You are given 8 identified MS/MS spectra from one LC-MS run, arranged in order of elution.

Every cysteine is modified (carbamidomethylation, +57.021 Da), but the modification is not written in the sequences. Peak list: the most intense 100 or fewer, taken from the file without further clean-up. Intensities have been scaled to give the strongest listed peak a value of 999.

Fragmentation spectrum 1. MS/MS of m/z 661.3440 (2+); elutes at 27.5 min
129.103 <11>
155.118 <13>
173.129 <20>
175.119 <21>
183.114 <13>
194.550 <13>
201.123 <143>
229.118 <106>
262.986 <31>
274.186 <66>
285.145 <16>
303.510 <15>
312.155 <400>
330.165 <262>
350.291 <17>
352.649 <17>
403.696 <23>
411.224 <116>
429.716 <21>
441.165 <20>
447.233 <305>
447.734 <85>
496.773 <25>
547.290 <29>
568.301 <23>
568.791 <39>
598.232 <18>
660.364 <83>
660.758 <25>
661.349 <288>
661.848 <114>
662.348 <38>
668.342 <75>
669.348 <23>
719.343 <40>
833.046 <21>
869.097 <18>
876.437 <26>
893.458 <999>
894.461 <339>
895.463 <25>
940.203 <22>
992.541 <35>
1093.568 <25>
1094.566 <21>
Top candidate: DLTVPQHQEVR, 0.98
Elemental formula: C56H92N18O19
Share of listed intensity explained: 88%
Peak assignments: 175.119 [y1]; 201.123 [a2]; 229.118 [b2]; 274.186 [y2]; 312.155 [b3-H2O]; 330.165 [b3]; 411.224 [b4-H2O]; 447.233 [y7(2+)]; 447.734 [y7(2+) isotope]; 496.773 [y8(2+)]; 547.290 [y9(2+)]; 661.349 [precursor(2+)]; 661.848 [precursor(2+) isotope]; 662.348 [precursor(2+) 2nd isotope]; 668.342 [y5]; 669.348 [y5 isotope]; 719.343 [int. PQHQEV]; 876.437 [y7-NH3]; 893.458 [y7]; 894.461 [y7 isotope]; 895.463 [y7 2nd isotope]; 992.541 [y8]; 1093.568 [y9]; 1094.566 [y9 isotope]

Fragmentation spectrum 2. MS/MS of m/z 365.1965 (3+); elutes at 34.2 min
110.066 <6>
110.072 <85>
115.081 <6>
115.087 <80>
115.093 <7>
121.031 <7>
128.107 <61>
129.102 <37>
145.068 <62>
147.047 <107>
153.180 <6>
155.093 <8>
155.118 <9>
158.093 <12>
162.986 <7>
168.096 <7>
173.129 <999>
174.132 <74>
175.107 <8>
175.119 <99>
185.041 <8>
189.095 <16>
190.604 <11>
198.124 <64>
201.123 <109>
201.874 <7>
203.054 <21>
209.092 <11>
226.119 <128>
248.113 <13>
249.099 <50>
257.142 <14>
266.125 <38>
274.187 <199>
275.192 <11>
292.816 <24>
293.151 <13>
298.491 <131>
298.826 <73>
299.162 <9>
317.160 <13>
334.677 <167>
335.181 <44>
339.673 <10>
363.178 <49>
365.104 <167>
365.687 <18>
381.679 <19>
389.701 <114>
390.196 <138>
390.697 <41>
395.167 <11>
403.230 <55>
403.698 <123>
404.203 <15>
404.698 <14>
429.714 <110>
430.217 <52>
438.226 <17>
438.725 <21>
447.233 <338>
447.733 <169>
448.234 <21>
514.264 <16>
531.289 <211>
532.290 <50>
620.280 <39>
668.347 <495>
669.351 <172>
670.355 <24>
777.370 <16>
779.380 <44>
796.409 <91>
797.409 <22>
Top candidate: TVPQHQEVR, 0.99
Elemental formula: C46H76N16O15
Share of listed intensity explained: 79%
Peak assignments: 110.072 [imm. H]; 158.093 [y1-NH3]; 173.129 [a2]; 174.132 [a2 isotope]; 175.119 [y1]; 198.124 [int. PQ-CO]; 201.123 [b2]; 226.119 [int. PQ]; 257.142 [y4-H2O(2+)]; 266.125 [int. QH]; 274.187 [y2]; 275.192 [y2 isotope]; 298.491 [y7(3+)]; 298.826 [y7(3+) isotope]; 299.162 [y7(3+) 2nd isotope]; 334.677 [y5(2+)]; 335.181 [y5(2+) isotope]; 363.178 [int. PQH]; 389.701 [y6-H2O(2+)]; 390.196 [y6-NH3(2+)]; 390.697 [y6-NH3(2+) isotope]; 395.167 [int. HQE]; 403.230 [y3]; 438.226 [y7-H2O(2+)]; 438.725 [y7-NH3(2+)]; 447.233 [y7(2+)]; 447.733 [y7(2+) isotope]; 448.234 [y7(2+) 2nd isotope]; 514.264 [y4-NH3]; 531.289 [y4]; 532.290 [y4 isotope]; 620.280 [int. PQHQE]; 668.347 [y5]; 669.351 [y5 isotope]; 670.355 [y5 2nd isotope]; 779.380 [y6-NH3]; 796.409 [y6]; 797.409 [y6 isotope]

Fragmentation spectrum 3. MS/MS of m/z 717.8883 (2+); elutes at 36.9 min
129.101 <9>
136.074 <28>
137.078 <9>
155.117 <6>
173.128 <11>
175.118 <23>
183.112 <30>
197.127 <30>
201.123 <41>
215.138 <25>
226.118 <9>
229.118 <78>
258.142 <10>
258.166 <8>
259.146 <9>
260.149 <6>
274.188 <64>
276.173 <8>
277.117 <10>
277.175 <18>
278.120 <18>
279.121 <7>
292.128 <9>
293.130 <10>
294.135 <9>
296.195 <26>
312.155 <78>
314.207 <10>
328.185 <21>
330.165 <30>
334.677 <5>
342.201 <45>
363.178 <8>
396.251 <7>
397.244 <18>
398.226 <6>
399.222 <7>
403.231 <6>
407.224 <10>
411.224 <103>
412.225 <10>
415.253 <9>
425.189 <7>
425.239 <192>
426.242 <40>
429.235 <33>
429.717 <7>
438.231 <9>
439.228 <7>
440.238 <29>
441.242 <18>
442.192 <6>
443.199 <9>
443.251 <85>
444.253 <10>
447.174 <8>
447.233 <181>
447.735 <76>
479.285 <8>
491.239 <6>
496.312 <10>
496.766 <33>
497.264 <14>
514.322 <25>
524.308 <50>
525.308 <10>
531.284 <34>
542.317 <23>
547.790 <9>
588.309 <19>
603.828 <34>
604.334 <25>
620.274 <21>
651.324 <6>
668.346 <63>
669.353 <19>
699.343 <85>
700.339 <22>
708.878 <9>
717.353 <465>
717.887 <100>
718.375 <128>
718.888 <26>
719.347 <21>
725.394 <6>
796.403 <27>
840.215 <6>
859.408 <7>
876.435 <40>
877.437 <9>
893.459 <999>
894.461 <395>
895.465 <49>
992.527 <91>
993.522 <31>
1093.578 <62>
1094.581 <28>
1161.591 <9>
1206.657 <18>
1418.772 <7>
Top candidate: LDLTVPQHQEVR, 0.99
Elemental formula: C62H103N19O20
Share of listed intensity explained: 72%
Peak assignments: 175.118 [y1]; 197.127 [int. VP]; 201.123 [a2]; 215.138 [int. LT]; 226.118 [int. PQ]; 229.118 [b2]; 274.188 [y2]; 312.155 [int. DLT-H2O]; 314.207 [a3]; 330.165 [int. DLT]; 342.201 [b3]; 363.178 [int. PQH]; 403.231 [y3]; 415.253 [a4]; 425.239 [b4-H2O]; 426.242 [b4-H2O isotope]; 429.235 [int. DLTV]; 438.231 [y7-H2O(2+)]; 443.251 [b4]; 444.253 [b4 isotope]; 447.233 [y7(2+)]; 447.735 [y7(2+) isotope]; 496.766 [y8(2+)]; 497.264 [y8(2+) isotope]; 514.322 [a5]; 524.308 [b5-H2O]; 525.308 [b5-H2O isotope]; 531.284 [y4]; 542.317 [b5]; 603.828 [y10(2+)]; 604.334 [y10(2+) isotope]; 620.274 [int. PQHQE]; 651.324 [y5-NH3]; 668.346 [y5]; 669.353 [y5 isotope]; 708.878 [precursor-H2O(2+)]; 717.887 [precursor(2+)]; 719.347 [int. PQHQEV]; 796.403 [y6]; 876.435 [y7-NH3]; 877.437 [y7-NH3 isotope]; 893.459 [y7]; 894.461 [y7 isotope]; 895.465 [y7 2nd isotope]; 992.527 [y8]; 993.522 [y8 isotope]; 1093.578 [y9]; 1094.581 [y9 isotope]; 1161.591 [b10]; 1206.657 [y10]

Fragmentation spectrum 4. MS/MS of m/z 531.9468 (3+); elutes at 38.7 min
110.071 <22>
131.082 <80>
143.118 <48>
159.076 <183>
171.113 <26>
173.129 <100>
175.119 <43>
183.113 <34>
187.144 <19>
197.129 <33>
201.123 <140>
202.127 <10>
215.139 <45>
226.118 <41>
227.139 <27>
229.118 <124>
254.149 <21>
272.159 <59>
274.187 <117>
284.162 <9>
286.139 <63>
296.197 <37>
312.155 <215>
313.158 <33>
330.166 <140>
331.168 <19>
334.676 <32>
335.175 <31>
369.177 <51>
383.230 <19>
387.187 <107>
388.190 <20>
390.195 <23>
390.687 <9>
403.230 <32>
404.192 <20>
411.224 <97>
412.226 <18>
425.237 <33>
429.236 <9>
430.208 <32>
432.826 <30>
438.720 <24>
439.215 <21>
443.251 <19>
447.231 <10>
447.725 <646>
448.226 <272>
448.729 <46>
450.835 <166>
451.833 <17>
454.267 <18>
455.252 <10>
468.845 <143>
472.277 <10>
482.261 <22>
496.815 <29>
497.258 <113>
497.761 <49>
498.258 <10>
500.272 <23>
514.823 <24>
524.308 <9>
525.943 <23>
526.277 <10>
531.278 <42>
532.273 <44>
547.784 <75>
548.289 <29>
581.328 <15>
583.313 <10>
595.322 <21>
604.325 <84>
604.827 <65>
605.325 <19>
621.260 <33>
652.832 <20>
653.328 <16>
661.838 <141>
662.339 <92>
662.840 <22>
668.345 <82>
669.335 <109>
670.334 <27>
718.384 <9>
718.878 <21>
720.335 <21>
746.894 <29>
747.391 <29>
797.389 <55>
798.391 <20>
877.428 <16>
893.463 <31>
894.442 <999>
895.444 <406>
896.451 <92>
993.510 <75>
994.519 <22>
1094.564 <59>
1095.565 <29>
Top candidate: TGLDLTVPQ[+0.9840]HQEVR, 0.90; alternatively TGLDLTVPQHQ[+0.9840]EVR, 0.10
Elemental formula: C68H112N20O24
Share of listed intensity explained: 83%
Peak assignments for the first candidate: 110.071 [imm. H]; 131.082 [a2]; 143.118 [int. GL-CO]; 159.076 [b2]; 171.113 [int. GL]; 173.129 [int. TV-CO]; 175.119 [y1]; 183.113 [int. TV-H2O]; 187.144 [int. LT-CO]; 197.129 [int. VP]; 201.123 [int. TV]; 202.127 [int. TV isotope]; 215.139 [int. LT]; 229.118 [int. LD]; 254.149 [b3-H2O]; 272.159 [b3]; 274.187 [y2]; 286.139 [int. GLD]; 312.155 [int. DLT-H2O]; 313.158 [int. DLT-H2O isotope]; 330.166 [int. DLT]; 331.168 [int. DLT isotope]; 334.676 [y5(2+)]; 369.177 [b4-H2O]; 387.187 [b4]; 388.190 [b4 isotope]; 390.195 [y6-H2O(2+)]; 390.687 [y6-NH3(2+)]; 403.230 [y3]; 429.236 [int. DLTV]; 438.720 [y7-H2O(2+)]; 439.215 [y7-NH3(2+)]; 443.251 [int. LDLT]; 447.725 [y7(2+)]; 448.226 [y7(2+) isotope]; 448.729 [y7(2+) 2nd isotope]; 472.277 [a5]; 482.261 [b5-H2O]; 497.258 [y8(2+)]; 497.761 [y8(2+) isotope]; 498.258 [y8(2+) 2nd isotope]; 500.272 [b5]; 525.943 [precursor-H2O(3+)]; 526.277 [precursor-H2O(3+) isotope]; 547.784 [y9(2+)]; 548.289 [y9(2+) isotope]; 583.313 [b6-H2O]; 595.322 [y10-H2O(2+)]; 604.325 [y10(2+)]; 604.827 [y10(2+) isotope]; 605.325 [y10(2+) 2nd isotope]; 621.260 [int. PQ[+0.9840]HQE]; 652.832 [y11-H2O(2+)]; 653.328 [y11-H2O(2+) isotope]; 661.838 [y11(2+)]; 662.339 [y11(2+) isotope]; 662.840 [y11(2+) 2nd isotope]; 668.345 [y5]; 718.384 [y12(2+)]; 720.335 [int. PQ[+0.9840]HQEV]; 746.894 [y13(2+)]; 747.391 [y13(2+) isotope]; 797.389 [y6]; 798.391 [y6 isotope]; 894.442 [y7]; 895.444 [y7 isotope]; 896.451 [y7 2nd isotope]; 993.510 [y8]; 994.519 [y8 isotope]; 1094.564 [y9]; 1095.565 [y9 isotope]

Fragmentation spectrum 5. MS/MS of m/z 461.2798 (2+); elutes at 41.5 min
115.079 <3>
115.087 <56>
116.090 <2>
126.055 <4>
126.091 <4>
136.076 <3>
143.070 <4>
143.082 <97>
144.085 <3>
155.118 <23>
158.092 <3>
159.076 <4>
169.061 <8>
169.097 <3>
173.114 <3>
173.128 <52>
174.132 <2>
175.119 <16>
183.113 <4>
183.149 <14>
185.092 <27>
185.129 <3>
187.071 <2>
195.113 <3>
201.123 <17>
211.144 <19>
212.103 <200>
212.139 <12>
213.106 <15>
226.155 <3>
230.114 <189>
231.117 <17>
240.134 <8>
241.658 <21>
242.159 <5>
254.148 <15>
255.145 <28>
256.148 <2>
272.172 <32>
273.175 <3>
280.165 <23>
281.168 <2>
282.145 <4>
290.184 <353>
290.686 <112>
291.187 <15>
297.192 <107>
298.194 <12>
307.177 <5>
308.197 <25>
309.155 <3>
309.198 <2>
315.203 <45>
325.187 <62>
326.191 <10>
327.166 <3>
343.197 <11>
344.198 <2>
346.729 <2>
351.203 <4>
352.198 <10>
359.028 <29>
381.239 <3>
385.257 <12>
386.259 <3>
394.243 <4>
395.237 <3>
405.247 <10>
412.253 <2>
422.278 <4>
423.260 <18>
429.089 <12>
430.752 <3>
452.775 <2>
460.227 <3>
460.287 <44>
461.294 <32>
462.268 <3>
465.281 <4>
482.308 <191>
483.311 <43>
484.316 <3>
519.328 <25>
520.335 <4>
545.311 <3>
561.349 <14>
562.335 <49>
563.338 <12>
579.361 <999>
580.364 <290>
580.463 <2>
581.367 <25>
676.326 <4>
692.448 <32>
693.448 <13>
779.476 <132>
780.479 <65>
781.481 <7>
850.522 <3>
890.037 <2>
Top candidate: AASLPPLPR, 0.99
Elemental formula: C42H72N12O11
Share of listed intensity explained: 87%
Peak assignments: 115.087 [a2]; 116.090 [a2 isotope]; 143.082 [b2]; 144.085 [b2 isotope]; 158.092 [y1-NH3]; 159.076 [int. AS]; 173.128 [int. SL-CO]; 174.132 [int. SL-CO isotope]; 175.119 [y1]; 183.113 [int. SL-H2O]; 183.149 [int. LP-CO]; 195.113 [int. PP]; 201.123 [int. SL]; 211.144 [int. LP]; 212.103 [b3-H2O]; 213.106 [b3-H2O isotope]; 230.114 [b3]; 231.117 [b3 isotope]; 241.658 [y4(2+)]; 242.159 [y4(2+) isotope]; 255.145 [y2-NH3]; 256.148 [y2-NH3 isotope]; 272.172 [y2]; 273.175 [y2 isotope]; 290.184 [y5(2+)]; 290.686 [y5(2+) isotope]; 291.187 [y5(2+) 2nd isotope]; 308.197 [int. LPP]; 309.198 [int. LPP isotope]; 315.203 [a4]; 325.187 [b4-H2O]; 326.191 [b4-H2O isotope]; 343.197 [b4]; 344.198 [b4 isotope]; 346.729 [y6(2+)]; 381.239 [y7-H2O(2+)]; 385.257 [y3]; 386.259 [y3 isotope]; 405.247 [int. PPLP]; 465.281 [y4-NH3]; 482.308 [y4]; 483.311 [y4 isotope]; 484.316 [y4 2nd isotope]; 562.335 [y5-NH3]; 563.338 [y5-NH3 isotope]; 579.361 [y5]; 580.364 [y5 isotope]; 581.367 [y5 2nd isotope]; 692.448 [y6]; 693.448 [y6 isotope]; 779.476 [y7]; 780.479 [y7 isotope]; 781.481 [y7 2nd isotope]; 850.522 [y8]

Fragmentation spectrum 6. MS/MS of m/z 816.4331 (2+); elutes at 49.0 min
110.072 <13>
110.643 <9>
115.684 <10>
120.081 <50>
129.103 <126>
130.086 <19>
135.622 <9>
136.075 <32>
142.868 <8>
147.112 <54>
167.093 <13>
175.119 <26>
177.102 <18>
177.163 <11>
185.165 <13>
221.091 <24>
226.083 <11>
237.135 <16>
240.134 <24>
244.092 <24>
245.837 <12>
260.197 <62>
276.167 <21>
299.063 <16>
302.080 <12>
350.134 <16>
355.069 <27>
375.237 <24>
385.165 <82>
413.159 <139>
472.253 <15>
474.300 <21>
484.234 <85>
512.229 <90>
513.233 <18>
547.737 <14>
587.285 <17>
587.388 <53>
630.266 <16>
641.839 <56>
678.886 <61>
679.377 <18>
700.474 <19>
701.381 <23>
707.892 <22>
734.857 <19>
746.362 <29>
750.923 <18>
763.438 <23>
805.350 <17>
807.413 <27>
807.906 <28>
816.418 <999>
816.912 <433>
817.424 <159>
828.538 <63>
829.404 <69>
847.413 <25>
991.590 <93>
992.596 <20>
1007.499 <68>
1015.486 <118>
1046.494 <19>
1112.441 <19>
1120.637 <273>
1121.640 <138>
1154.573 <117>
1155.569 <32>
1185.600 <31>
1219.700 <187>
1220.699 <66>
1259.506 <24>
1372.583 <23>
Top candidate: MSGHVEYQILVVTR, 0.99
Elemental formula: C72H118N20O21S
Share of listed intensity explained: 34%
Peak assignments: 110.072 [imm. H]; 136.075 [imm. Y]; 175.119 [y1]; 237.135 [int. HV]; 276.167 [y2]; 375.237 [y3]; 385.165 [a4]; 413.159 [b4]; 474.300 [y4]; 484.234 [a5]; 512.229 [b5]; 513.233 [b5 isotope]; 587.388 [y5]; 678.886 [y11(2+)]; 700.474 [y6]; 750.923 [y13(2+)]; 828.538 [y7]; 991.590 [y8]; 992.596 [y8 isotope]; 1120.637 [y9]; 1121.640 [y9 isotope]; 1219.700 [y10]; 1220.699 [y10 isotope]

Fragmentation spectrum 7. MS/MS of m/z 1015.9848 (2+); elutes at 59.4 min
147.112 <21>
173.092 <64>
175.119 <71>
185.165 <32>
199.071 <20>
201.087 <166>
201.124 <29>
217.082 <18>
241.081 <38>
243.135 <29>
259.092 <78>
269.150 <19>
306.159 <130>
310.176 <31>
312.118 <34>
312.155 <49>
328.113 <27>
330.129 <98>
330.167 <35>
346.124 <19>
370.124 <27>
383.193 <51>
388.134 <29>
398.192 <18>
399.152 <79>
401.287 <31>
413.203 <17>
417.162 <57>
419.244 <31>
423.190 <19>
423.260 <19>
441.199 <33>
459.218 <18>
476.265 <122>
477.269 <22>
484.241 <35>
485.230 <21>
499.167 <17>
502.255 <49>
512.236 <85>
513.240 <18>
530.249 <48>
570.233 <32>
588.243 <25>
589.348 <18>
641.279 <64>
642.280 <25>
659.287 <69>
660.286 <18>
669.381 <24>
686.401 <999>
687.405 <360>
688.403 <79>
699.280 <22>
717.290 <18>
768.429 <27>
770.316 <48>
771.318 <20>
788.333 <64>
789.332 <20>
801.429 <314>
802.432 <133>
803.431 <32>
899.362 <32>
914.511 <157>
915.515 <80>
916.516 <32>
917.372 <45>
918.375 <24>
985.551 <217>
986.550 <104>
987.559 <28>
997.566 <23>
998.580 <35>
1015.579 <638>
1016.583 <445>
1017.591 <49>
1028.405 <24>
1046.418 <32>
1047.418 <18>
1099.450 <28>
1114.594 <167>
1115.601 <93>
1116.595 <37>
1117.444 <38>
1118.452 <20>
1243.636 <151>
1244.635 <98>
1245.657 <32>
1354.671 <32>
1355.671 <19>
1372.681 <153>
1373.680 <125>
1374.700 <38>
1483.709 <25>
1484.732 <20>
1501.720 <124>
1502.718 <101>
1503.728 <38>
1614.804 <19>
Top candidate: AEESLEEEEALDPLGIMR, 0.99
Elemental formula: C85H139N21O34S
Share of listed intensity explained: 77%
Peak assignments: 173.092 [a2]; 175.119 [y1]; 199.071 [int. ES-H2O]; 201.087 [b2]; 201.124 [int. SL]; 217.082 [int. ES]; 241.081 [int. EE-H2O]; 243.135 [int. LE]; 259.092 [int. EE]; 306.159 [y2]; 312.118 [b3-H2O]; 312.155 [int. ESL-H2O]; 328.113 [int. EES-H2O]; 330.129 [b3]; 330.167 [int. ESL]; 346.124 [int. EES]; 370.124 [int. EEE-H2O]; 383.193 [int. DPLG]; 388.134 [int. EEE]; 399.152 [b4-H2O]; 417.162 [b4]; 419.244 [y3]; 476.265 [y4]; 477.269 [y4 isotope]; 502.255 [a5]; 512.236 [b5-H2O]; 513.240 [b5-H2O isotope]; 530.249 [b5]; 589.348 [y5]; 641.279 [b6-H2O]; 642.280 [b6-H2O isotope]; 659.287 [b6]; 660.286 [b6 isotope]; 669.381 [y6-NH3]; 686.401 [y6]; 687.405 [y6 isotope]; 688.403 [y6 2nd isotope]; 770.316 [b7-H2O]; 771.318 [b7-H2O isotope]; 788.333 [b7]; 789.332 [b7 isotope]; 801.429 [y7]; 802.432 [y7 isotope]; 803.431 [y7 2nd isotope]; 899.362 [b8-H2O]; 914.511 [y8]; 915.515 [y8 isotope]; 916.516 [y8 2nd isotope]; 917.372 [b8]; 918.375 [b8 isotope]; 985.551 [y9]; 986.550 [y9 isotope]; 987.559 [y9 2nd isotope]; 1028.405 [b9-H2O]; 1046.418 [b9]; 1047.418 [b9 isotope]; 1099.450 [b10-H2O]; 1114.594 [y10]; 1115.601 [y10 isotope]; 1116.595 [y10 2nd isotope]; 1117.444 [b10]; 1118.452 [b10 isotope]; 1243.636 [y11]; 1244.635 [y11 isotope]; 1354.671 [y12-H2O]; 1355.671 [y12-H2O isotope]; 1372.681 [y12]; 1373.680 [y12 isotope]; 1483.709 [y13-H2O]; 1501.720 [y13]; 1502.718 [y13 isotope]; 1503.728 [y13 2nd isotope]; 1614.804 [y14]

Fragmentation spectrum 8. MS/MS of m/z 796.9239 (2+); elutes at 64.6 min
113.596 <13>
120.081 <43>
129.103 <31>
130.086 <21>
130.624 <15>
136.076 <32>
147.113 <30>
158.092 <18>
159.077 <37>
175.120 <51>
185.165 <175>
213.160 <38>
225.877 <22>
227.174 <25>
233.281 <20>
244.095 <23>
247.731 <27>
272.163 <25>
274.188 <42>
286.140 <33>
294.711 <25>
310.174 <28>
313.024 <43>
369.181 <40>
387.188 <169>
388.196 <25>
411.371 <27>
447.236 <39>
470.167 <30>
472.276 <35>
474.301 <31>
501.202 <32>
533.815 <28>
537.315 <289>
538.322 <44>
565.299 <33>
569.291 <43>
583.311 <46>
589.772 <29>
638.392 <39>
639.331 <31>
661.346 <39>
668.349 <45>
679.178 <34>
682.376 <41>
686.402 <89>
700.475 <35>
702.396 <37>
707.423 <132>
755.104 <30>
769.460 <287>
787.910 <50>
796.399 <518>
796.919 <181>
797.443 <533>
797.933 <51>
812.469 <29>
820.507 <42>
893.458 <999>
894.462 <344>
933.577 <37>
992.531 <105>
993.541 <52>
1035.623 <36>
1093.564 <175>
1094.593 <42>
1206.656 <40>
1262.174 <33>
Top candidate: TGLDLTVPQHQEVR, 0.99
Elemental formula: C68H113N21O23
Share of listed intensity explained: 41%
Peak assignments: 158.092 [y1-NH3]; 159.077 [b2]; 175.120 [y1]; 272.163 [b3]; 274.188 [y2]; 286.140 [int. GLD]; 369.181 [b4-H2O]; 387.188 [b4]; 388.196 [b4 isotope]; 447.236 [y7(2+)]; 583.311 [b6-H2O]; 661.346 [y11(2+)]; 668.349 [y5]; 682.376 [b7-H2O]; 787.910 [precursor-H2O(2+)]; 893.458 [y7]; 894.462 [y7 isotope]; 992.531 [y8]; 993.541 [y8 isotope]; 1093.564 [y9]; 1206.656 [y10]

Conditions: This sample is of Homo sapiens origin. Fragmentation used: HCD.